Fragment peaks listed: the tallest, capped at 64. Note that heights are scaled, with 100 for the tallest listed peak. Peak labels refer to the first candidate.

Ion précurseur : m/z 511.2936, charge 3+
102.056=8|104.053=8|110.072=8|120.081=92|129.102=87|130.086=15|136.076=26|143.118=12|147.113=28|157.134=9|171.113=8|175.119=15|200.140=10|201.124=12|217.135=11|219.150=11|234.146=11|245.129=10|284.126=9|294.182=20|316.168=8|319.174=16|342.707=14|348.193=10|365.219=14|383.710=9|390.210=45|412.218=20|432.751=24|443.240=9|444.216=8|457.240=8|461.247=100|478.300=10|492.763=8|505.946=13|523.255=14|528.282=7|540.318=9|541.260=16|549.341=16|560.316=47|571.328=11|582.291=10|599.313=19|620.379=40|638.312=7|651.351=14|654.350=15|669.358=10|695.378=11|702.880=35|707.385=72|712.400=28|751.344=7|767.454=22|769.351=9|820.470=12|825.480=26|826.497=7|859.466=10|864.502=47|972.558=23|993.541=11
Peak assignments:
m/z 175.119: y1 +R
m/z 319.174: y3 +SG
m/z 390.210: y4 +A
m/z 461.247: y5 +A
m/z 560.316: y6 +V
m/z 707.385: y7 +F
m/z 820.470: y8 +L
m/z 599.313: b5
m/z 712.400: b6 +I
m/z 825.480: b7 +L
m/z 972.558: b8 +F
m/z 443.240: y5-H2O
m/z 444.216: y5-NH3
m/z 582.291: b5-NH3
m/z 695.378: b6-NH3
m/z 348.193: b6-NH3²⁺
m/z 143.118: int VA-CO
m/z 171.113: int VA
m/z 102.056: imm. E
m/z 120.081: imm. F
Interpretation: LKENNILFVAASGR (0.98)
Formula: C68H114N20O20 | Theoretical neutral mass: 1530.8518 Da | Backbone bonds with an ion: 8 of 13 | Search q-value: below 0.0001 | Protein match: Cof-like hydrolase (Celly_2401, F0RH14) | Protein positions: 35-48 | Protein's organism: Cellulophaga lytica | Measured neutral mass: 1530.859 Da | Residues whose order the peaks leave open: L1-N5, S12-G13
Likely interfering peptide: KPDAKEPFAALAFK (3+), giving y1 147.113, y2 294.182, y3 365.219, b4 412.218, y4 478.300, b5 540.318, y5 549.341, y6 620.379, b6 669.358, y8 864.502, y9 993.541

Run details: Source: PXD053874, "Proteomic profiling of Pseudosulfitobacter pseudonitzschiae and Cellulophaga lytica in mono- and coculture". The study covers Cellulophaga lytica and Pseudosulfitobacter pseudonitzschiae. The proteins were cleaved with trypsin. Tandem mass spectra were obtained on Orbitrap Exploris 480 by means of HCD fragmentation.